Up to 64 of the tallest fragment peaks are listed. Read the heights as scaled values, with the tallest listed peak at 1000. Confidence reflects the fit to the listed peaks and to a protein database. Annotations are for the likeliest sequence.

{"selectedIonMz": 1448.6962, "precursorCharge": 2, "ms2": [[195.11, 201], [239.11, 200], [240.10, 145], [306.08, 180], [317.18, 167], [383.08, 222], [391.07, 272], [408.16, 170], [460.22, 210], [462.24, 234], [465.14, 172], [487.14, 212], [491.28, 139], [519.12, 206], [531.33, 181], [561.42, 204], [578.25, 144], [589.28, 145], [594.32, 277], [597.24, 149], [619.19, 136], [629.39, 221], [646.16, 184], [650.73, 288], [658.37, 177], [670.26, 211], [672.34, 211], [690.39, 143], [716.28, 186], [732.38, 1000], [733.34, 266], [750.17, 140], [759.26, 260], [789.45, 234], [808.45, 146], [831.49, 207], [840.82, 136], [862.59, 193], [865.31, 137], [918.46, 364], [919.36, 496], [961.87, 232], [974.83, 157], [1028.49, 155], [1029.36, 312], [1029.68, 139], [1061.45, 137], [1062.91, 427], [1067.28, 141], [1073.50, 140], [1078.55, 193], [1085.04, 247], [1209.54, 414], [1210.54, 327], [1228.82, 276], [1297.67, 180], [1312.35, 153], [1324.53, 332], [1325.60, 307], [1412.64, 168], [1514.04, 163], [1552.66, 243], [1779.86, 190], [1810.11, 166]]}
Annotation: y_4 460.22 | y_5 +A 531.33 | y_8 +GSG 732.38 | y_9 +V 831.49 | y_10 +S 918.46 | y_12 +YQ 1209.54 | y_13 +D 1324.53 | b_3 +WFQ 462.24 | b_5 +DL 690.39 | y_7-NH3 658.37 | y_11-H2O 1028.49 | b_5-H2O 672.34 | a_2 306.08 | y_8 13C 733.34 | y_12 13C 1210.54 | y_13 13C 1325.60
Hits: {"WFQDLGNSGLNLQVDYQSVGSGAGVER": 0.90}
Calculated mass: 2895.3787 Da
Intensity explained: 33%
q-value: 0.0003
Source protein: Phosphate-binding protein (Tery_3537, Q10YQ0)
Taxon: Trichodesmium erythraeum
Neutral mass: 2895.378 Da

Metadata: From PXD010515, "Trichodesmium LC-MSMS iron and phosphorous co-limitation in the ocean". Sample from Trichodesmium erythraeum IMS101. Experimental condition: strain: IMS101. The enzyme used for digestion was trypsin. What were the spectra measured on? Orbitrap Fusion. Fragments were measured at unit resolution, so match them within 0.5 m/z.